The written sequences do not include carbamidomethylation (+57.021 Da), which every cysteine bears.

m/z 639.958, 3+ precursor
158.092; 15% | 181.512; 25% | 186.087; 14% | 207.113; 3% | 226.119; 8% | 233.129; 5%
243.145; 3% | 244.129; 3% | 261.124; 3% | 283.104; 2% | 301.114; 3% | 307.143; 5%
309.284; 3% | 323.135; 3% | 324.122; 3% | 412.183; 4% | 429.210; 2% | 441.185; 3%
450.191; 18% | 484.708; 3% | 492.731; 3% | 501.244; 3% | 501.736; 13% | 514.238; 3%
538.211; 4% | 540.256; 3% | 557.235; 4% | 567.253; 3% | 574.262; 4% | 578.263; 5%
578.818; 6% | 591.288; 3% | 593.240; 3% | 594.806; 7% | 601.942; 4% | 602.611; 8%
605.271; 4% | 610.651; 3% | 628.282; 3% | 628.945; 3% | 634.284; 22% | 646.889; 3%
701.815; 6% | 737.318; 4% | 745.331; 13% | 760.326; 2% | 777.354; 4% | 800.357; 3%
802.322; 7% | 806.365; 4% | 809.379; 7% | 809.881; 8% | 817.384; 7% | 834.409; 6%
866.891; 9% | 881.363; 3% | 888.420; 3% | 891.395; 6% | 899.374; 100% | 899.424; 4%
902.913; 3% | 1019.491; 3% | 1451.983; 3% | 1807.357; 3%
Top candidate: NADKSFNNKPYTCACK
Probability correct: 99%
Could also be: none
Mods: only the fixed ones; Elemental formula: C80H124N24O27S2; Calculated monoisotopic mass: 1916.8509 Da; Intensity explained: 70%; Bonds covered: 12 of 15; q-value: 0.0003
Ions assigned: 158.092: a2; 186.087: b2; 233.129: internal PY-CO; 243.145: internal NK; 244.129: internal DK; 261.124: internal PY; 283.104: b3-H2O; 301.114: b3; 307.143: y2; 412.183: b4-NH3; 429.210: b4; 441.185: y7-H2O^2; 450.191: y7^2; 501.244: b9-H2O^2; 501.736: b9-NH3^2; 514.238: y8^2; 538.211: y4; 578.263: y14^3; 593.240: internal PYTCA; 601.942: y15^3; 628.282: y10^2; 634.284: prec-NH3^3; 701.815: y11^2; 745.331: y12^2; 760.326: b7-NH3; 777.354: b7; 802.322: y6; 806.365: b14^2; 809.379: y13^2; 809.881: y13^2 isotope; 866.891: y14^2; 881.363: y7-H2O; 891.395: b8; 899.374: y7; 1019.491: b9

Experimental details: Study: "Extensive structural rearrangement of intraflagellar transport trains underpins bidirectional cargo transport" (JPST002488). The sample comes from Chlamydomonas reinhardtii. Conditions of this sample: strain: CC-4422 (dhc1b-3, mt+); genotype: dhc1b-3 temperature-sensitive dynein-2 heavy chain mutant; material: cilia; treatment: 34 °C for 10 hours, in situ DSSO cross-linking; medium: Tris-acetate-phosphate (TAP); extract: DSSO cross-linked peptides, size exclusion chromatography fraction; fraction: SEC B12. For digestion, trypsin was used. Measurements were performed with Orbitrap Eclipse as the instrument.